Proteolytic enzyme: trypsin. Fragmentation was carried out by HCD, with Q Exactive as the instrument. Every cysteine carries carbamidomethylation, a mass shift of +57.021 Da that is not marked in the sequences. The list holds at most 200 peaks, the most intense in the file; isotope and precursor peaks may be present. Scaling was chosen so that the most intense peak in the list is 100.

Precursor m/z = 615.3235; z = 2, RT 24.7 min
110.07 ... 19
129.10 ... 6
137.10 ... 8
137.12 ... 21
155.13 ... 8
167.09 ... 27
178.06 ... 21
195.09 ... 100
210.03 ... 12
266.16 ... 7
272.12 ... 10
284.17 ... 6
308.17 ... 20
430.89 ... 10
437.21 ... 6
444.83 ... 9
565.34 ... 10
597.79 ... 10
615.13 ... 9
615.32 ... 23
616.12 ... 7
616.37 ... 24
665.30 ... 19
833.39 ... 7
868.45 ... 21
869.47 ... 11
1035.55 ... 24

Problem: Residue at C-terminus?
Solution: Lysine, K.

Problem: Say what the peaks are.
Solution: 155.13 [y1] | 284.17 [y2] | 565.34 [y5] | 195.09 [b2] | 308.17 [b3] | 437.21 [b4] | 665.30 [b6] | 833.39 [b8] | 137.12 [y1-18] | 266.16 [y2-18] | 167.09 [a2] | 110.07 [immonium H]

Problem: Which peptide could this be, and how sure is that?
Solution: GHLENNPALEK[+8.0142]
Confidence in the match: 99%

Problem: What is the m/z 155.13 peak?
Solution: That's y1 at m/z 155.13, in other words the last residue (K), charge 1+.